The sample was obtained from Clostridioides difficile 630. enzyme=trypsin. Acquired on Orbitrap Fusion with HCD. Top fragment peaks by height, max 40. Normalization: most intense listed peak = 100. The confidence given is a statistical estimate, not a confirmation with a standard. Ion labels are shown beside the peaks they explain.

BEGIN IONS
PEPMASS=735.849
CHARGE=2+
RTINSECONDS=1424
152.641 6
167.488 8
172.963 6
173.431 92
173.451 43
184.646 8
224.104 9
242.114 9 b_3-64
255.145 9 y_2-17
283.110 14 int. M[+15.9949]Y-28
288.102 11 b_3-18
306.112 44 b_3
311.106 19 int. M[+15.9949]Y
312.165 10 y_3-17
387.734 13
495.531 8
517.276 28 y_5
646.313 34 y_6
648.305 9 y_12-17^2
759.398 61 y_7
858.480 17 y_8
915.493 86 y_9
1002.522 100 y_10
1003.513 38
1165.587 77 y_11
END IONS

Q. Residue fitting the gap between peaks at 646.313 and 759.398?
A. The match is leucine or isoleucine (L/I): gap 113.085, residue mass 113.084.

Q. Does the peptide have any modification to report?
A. Yes. What should be reported: oxidation on M3.

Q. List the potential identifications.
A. SAM[+15.9949]YSGVIESTGPR
Est. probability: 99%

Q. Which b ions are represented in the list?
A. b3.

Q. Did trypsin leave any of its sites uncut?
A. Count: 0.